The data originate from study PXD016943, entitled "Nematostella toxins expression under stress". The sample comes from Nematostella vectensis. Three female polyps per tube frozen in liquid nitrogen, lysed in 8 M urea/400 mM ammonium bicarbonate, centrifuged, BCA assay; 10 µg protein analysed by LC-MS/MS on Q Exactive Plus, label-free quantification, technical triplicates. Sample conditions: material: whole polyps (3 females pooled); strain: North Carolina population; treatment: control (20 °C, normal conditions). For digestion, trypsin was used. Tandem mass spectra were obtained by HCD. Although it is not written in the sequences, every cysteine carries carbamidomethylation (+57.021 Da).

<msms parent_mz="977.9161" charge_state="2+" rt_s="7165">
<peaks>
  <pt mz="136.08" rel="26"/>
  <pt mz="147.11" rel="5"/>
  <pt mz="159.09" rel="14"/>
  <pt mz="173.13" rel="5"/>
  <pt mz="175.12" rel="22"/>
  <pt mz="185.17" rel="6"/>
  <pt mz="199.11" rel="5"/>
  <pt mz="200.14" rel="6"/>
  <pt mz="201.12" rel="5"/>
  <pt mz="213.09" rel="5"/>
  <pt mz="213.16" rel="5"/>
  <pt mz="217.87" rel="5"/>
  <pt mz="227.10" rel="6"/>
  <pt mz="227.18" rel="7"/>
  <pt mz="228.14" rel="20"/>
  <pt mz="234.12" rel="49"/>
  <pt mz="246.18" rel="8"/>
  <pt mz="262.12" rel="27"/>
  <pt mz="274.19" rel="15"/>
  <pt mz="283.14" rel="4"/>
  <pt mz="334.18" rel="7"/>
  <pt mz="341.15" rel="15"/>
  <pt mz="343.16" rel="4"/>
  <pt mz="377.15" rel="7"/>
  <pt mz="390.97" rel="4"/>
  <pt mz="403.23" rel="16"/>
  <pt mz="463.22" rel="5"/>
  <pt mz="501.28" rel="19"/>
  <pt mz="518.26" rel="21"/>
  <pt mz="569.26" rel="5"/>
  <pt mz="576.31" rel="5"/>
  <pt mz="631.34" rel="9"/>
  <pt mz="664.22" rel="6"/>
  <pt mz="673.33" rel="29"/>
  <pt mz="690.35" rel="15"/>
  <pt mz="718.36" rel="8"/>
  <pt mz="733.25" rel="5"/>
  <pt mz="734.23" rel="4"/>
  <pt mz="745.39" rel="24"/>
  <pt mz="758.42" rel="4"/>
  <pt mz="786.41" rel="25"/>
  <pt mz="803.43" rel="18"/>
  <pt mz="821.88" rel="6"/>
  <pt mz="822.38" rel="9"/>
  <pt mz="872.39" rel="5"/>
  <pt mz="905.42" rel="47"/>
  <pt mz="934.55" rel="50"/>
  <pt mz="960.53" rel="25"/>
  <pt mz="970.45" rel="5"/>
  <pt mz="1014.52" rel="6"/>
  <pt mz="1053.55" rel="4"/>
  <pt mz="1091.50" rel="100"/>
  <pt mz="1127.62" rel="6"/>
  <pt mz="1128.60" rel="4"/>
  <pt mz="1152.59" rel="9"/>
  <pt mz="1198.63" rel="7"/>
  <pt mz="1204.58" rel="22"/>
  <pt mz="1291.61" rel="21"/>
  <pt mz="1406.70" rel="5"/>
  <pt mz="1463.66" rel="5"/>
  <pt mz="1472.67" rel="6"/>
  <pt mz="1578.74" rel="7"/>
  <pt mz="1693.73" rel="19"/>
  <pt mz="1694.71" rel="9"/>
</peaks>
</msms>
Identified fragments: 1091.50 -> y8 | 234.12 -> a2 | 905.42 -> y7 | 262.12 -> b2 | 745.39 -> y6 | 175.12 -> y1 | 1204.58 -> y9 | 1291.61 -> y10 | 518.26 -> y4 | 228.14 -> NL internal | 1693.73 -> y14 | 403.23 -> y3 | 274.19 -> y2 | 159.09 -> Imm-W | 631.34 -> y5 | 377.15 -> b3 | 200.14 -> NL-CO internal | 664.22 -> b6 | 1463.66 -> y12 | 201.12 -> SI internal | 173.13 -> SI-CO internal | 733.25 -> b7-H2O | 734.23 -> b7-NH3 | 343.16 -> NLD internal
Likeliest peptide: NFDDGDSIWCNLDEVR
Probability correct: 90%
Modified residues: only the fixed ones | Formula: C82H119N23O31S | Theoretical neutral mass: 1953.8163 Da | Share of listed intensity explained: 54% | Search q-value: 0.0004 | From protein: Tudor domain-containing protein (NEMVEDRAFT_v1g248107, A7SYL7) | Precursor neutral mass: 1953.818 Da | Cleavage: one end was not made by the enzyme